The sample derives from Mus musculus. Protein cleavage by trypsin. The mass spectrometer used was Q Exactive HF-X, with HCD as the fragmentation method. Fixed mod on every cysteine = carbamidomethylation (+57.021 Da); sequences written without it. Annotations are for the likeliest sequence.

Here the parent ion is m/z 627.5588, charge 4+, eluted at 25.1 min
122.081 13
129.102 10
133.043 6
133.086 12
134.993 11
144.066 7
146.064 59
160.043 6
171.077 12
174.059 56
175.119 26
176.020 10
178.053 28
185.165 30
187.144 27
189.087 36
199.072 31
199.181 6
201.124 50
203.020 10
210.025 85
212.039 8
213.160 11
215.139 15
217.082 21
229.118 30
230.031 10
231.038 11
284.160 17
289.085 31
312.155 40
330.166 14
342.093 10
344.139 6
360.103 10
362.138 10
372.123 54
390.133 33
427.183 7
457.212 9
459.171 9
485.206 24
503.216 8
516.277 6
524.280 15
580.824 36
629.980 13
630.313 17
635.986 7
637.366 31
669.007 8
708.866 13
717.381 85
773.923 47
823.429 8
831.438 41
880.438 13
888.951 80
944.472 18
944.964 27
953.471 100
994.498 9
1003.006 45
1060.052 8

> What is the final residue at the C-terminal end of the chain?
R (arginine).

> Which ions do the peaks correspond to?
953.471 y15++
717.381 y11++
888.951 y14++
146.064 a1
174.059 b1
372.123 b3-H2O
201.124 internal-VE-CO
773.923 y12++
1003.006 y16++
831.438 y13++
312.155 internal-DTL-H2O
189.087 internal-DT-CO
580.824 y9++
390.133 b3
637.366 y10++
199.072 internal-DT-H2O
289.085 b2
185.165 internal-LV-CO
229.118 internal-VE
187.144 internal-TL-CO
944.964 y15-NH3++
175.119 y1
485.206 b4-H2O
217.082 internal-DT
944.472 y15-H2O++
524.280 y8++
215.139 internal-TL
330.166 internal-DTL
880.438 y14-NH3++
708.866 y11-NH3++
213.160 internal-LV
342.093 internal-EDD-H2O
360.103 internal-EDD
362.138 a3
459.171 internal-VEDD
994.498 y16-NH3++
503.216 b4
669.007 y16+++
635.986 y15+++
133.043 imm. C(cam)

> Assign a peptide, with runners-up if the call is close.
(ac)-MDTLVEDDICILNHEKAHRR
Probability correct: 0.99

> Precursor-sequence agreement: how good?
The calculated m/z equals 627.5587; accordingly, the error equals +0.2 ppm.

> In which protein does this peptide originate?
5-azacytidine-induced protein 2 (Azi2, Q9QYP6), residues 1 to 20.